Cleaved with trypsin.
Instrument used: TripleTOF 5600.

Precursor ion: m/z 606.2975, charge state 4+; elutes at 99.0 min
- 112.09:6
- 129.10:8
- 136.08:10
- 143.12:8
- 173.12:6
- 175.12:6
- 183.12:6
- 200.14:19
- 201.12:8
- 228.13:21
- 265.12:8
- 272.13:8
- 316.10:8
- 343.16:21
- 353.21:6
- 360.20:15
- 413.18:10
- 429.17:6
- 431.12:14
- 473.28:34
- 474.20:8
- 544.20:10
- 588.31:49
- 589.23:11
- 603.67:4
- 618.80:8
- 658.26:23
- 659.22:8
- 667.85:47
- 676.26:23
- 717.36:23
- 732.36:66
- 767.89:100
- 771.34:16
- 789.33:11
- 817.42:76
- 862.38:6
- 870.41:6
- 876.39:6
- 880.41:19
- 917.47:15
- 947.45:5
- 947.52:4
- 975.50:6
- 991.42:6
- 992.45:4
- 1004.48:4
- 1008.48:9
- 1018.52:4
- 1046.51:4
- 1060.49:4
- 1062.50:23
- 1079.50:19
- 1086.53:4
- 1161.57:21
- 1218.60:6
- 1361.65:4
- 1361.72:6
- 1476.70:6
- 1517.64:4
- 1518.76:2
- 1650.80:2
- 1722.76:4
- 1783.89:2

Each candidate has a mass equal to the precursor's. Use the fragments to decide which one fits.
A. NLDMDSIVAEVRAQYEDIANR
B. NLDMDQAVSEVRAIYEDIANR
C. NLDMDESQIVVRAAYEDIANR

Answer: A

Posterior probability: 99%
Peak assignments: immonium R-17 112.09, immonium Y 136.08, y1 175.12, a2 200.14, SI internal 201.12, b2 228.13, y2-17 272.13, b3 343.16, y3 360.20, y4 473.28, b4 474.20, y5 588.31, b5 589.23, b6-18 658.26, b6-17 659.22, y11^2+ 667.85, b6 676.26, y6 717.36, y12^2+ 732.36, y13^2+ 767.89, b7-18 771.34, b7 789.33, y14^2+ 817.42, b8-18 870.41, y7 880.41, y16^2+ 917.47, y8 1008.48, y9-17 1062.50, y9 1079.50, y10-17 1218.60